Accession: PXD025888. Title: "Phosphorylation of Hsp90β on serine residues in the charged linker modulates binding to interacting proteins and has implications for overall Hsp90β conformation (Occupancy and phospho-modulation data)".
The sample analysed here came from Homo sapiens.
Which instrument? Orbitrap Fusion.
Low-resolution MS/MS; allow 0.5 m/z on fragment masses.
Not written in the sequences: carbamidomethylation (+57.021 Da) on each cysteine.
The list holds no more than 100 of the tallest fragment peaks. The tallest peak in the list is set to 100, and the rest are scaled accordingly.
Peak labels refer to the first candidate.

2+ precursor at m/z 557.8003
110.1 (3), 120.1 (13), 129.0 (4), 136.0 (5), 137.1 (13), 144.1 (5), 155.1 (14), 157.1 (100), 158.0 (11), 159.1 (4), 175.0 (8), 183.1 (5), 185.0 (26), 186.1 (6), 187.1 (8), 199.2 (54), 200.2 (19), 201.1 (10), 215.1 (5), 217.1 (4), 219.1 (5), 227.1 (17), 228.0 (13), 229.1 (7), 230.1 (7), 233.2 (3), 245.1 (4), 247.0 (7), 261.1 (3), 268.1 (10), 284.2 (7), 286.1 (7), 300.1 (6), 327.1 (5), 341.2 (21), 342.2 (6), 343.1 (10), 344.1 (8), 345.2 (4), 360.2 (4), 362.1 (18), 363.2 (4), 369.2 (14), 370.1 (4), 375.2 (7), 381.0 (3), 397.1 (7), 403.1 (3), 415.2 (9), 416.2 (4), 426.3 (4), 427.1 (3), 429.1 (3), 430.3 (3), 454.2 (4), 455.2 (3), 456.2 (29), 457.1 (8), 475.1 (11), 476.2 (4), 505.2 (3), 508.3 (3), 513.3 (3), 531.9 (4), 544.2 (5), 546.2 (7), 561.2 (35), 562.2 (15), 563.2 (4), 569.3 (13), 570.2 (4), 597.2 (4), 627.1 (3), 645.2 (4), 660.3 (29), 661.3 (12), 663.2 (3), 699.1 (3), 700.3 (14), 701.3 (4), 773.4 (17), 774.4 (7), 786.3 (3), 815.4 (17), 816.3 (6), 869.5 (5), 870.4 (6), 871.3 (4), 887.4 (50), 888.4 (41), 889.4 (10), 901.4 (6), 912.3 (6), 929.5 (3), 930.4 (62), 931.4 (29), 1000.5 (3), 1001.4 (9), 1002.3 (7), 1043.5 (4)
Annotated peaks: y1 at 155.1, y2 at 268.1, y3 at 369.2, y4 at 456.2, y5 at 569.3, y6 at 700.3, y7 at 815.4, y8 at 930.4, y9 at 1043.5, b2 at 185.0, b3 at 300.1, b4 at 415.2, b5 at 546.2, y1-18 at 137.1, y8-18 at 912.3, b4-18 at 397.1, a2 at 157.1, y3 M+1 at 370.1, y4 M+1 at 457.1, y5 M+1 at 570.2, y6 M+1 at 701.3, y7 M+1 at 816.3, y8 M+1 at 931.4
Putative peptide: ALDDMISTLK(+8) - 99%
Intensity explained: 37% | Cleavages seen: 9 of 9 | Protein: T-complex protein 1 subunit gamma (CCT3, P49368) | Measured neutral mass: 1113.586 Da | Order not shown by the fragments: none